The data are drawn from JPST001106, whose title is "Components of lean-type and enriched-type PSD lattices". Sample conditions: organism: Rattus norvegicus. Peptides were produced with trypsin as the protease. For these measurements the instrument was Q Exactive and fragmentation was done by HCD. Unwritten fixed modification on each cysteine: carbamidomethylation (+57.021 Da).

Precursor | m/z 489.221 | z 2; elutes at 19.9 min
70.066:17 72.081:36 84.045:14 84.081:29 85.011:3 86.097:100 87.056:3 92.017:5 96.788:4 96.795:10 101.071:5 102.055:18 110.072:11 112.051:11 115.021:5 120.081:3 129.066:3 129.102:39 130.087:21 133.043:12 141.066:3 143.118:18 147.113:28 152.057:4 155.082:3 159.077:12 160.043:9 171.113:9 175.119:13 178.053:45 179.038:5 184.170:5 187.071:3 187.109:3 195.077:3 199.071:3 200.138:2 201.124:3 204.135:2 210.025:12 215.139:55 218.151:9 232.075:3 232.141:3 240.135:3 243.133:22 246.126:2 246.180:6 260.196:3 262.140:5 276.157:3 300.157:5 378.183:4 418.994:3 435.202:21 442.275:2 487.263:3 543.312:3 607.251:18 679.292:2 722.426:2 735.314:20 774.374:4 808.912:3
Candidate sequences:
* LEGAGDGCAK (very high)
Modifications: only the fixed ones
Intensity explained: 61%
Backbone bonds with an ion: 7 of 9
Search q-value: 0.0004
Measured neutral mass: 976.427 Da
Peak assignments:
imm. E-18	84.045
imm. K-17	84.081
imm. L/I	86.097
int(GA-28)	101.071
imm. E	102.055
int(GA)	129.066
y(1)-18	129.102
y(1)-17	130.087
imm. C(cam)	133.043
y(1)	147.113
int(EG-28)	159.077
int(EG)	187.071
y(2)-18	200.138
y(2)-17	201.124
a(2)	215.139
y(2)	218.151
int(CA)	232.075
b(2)	243.133
b(3)	300.157
y(3)	378.183
y(4)	435.202
y(6)	607.251
y(8)	735.314